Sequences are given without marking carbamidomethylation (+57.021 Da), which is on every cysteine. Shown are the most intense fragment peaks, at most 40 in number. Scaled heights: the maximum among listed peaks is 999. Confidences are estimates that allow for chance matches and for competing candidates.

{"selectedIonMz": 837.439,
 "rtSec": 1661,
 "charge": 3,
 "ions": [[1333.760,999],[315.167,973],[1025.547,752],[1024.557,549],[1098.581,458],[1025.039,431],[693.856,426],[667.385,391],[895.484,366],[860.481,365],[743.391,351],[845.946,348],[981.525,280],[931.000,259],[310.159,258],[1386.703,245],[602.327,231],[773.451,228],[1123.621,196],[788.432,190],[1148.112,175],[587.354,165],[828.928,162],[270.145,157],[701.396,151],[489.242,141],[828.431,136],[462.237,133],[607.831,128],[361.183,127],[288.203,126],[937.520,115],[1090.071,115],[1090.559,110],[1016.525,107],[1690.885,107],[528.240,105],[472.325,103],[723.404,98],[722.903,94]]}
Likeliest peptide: SQVFSTAVDNQPLVSVHVLQGER (0.99)
Modified residues: none; Calculated mass: 2509.2925 Da; Explained intensity: 72%; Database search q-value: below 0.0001
Fragment matches:
1333.760  y12
315.167  b3
1025.547  y19 2+ iso1
1024.557  y9
1098.581  y20 2+
1025.039  y19 2+
667.385  y12 2+
895.484  y16 2+
845.946  y15 2+
981.525  y18 2+
931.000  y17 2+
602.327  y5
1123.621  y10
788.432  y14 2+
1148.112  y21 2+
701.396  y6
489.242  y4
462.237  b4
361.183  y3
937.520  y8
1090.071  y20-NH3 2+
1016.525  y19-NH3 2+
1690.885  y15
723.404  y13-NH3 2+ iso1
722.903  y13-NH3 2+

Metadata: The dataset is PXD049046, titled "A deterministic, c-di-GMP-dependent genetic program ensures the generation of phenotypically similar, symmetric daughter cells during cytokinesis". This one is from Myxococcus xanthus. The study asks how the diguanylate cyclase DmxA is recruited to the cell division site in Myxococcus xanthus and how its cytokinesis-timed c-di-GMP burst yields phenotypically similar daughter cells. Proximity labelling with miniTurbo-tagged baits (DmxA, FtsK) versus an sfGFP-miniTurbo control was used in cephalexin-treated cells to find divisome partners. Recorded for this sample: material: cells; treatment: biotin 100 µM and cephalexin 35 µg/ml; time: 4 h; medium: 1% CTT liquid medium; extract: streptavidin enrichment of biotinylated proteins, on-bead tryptic digest. Protease for the digest: trypsin. Fragmentation: HCD; instrument: Orbitrap Exploris 480.